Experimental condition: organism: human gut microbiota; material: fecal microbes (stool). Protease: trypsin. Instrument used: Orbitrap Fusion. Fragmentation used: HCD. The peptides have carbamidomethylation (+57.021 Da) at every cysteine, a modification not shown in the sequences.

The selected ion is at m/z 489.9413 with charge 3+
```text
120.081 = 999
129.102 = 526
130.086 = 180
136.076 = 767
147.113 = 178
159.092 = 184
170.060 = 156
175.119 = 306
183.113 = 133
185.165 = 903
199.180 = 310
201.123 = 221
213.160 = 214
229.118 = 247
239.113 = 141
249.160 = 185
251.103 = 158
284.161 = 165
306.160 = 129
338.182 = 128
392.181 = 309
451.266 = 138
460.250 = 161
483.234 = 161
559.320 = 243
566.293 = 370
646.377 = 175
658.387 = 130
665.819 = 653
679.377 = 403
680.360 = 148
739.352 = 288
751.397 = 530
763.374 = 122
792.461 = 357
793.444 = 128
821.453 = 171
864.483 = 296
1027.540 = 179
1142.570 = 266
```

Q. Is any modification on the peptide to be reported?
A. The answer is no.

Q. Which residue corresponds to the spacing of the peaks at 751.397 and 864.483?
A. Taking the difference yields 113.086, in agreement with leucine or isoleucine (L/I), residue mass 113.084.

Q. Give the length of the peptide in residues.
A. Peptide length = 12 residues.

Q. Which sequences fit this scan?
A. IVIDYLAEEFKK (99%)

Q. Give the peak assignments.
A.
| m/z | ion |
|---|---|
| 120.081 | imm(F) |
| 129.102 | y1-H2O |
| 130.086 | y1-NH3 |
| 136.076 | imm(Y) |
| 147.113 | y1 |
| 185.165 | a2 |
| 201.123 | internal ID-CO |
| 213.160 | b2 |
| 229.118 | internal ID |
| 392.181 | internal IDY |
| 680.360 | y5 |
| 751.397 | y6 |
| 864.483 | y7 |
| 1027.540 | y8 |
| 1142.570 | y9 |

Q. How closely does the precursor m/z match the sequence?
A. The calculated value is m/z 489.9413, and the resulting error is 0.0 ppm.

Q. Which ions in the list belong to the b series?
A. b2.

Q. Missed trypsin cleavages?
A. 1, C-terminal to K11.

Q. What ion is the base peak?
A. That peak, m/z 120.081, is imm(F): the immonium ion of phenylalanine.